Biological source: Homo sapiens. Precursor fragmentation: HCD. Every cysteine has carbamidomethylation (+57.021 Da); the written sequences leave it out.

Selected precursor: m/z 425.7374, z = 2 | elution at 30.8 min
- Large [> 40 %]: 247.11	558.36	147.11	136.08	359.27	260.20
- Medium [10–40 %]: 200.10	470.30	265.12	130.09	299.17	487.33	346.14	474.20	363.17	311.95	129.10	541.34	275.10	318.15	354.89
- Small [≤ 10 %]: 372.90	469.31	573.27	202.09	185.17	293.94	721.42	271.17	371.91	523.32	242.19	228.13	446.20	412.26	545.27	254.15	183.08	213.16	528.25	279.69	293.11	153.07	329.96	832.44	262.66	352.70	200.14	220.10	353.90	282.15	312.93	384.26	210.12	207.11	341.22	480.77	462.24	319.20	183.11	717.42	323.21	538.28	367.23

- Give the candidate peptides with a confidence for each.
    EYAQVIK	99%

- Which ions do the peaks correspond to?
  147.11 is y(1), 260.20 is y(2), 359.27 is y(3), 487.33 is y(4), 558.36 is y(5), 279.69 is y(5)++, 721.42 is y(6), 293.11 is b(2), 129.10 is y(1)-H2O, 130.09 is y(1)-NH3, 242.19 is y(2)-H2O, 469.31 is y(4)-H2O, 470.30 is y(4)-NH3, 541.34 is y(5)-NH3, 271.17 is y(5)-NH3++, 352.70 is y(6)-NH3++, 275.10 is b(2)-H2O, 346.14 is b(3)-H2O, 474.20 is b(4)-H2O, 573.27 is b(5)-H2O, 265.12 is a(2), 185.17 is int(VI-CO), 200.10 is int(AQ), 200.14 is int(QV-CO), 213.16 is int(VI), 228.13 is int(QV), 299.17 is int(AQV), 341.22 is int(QVI), 363.17 is int(YAQ), 412.26 is int(AQVI), 462.24 is int(YAQV), 136.08 is imm Y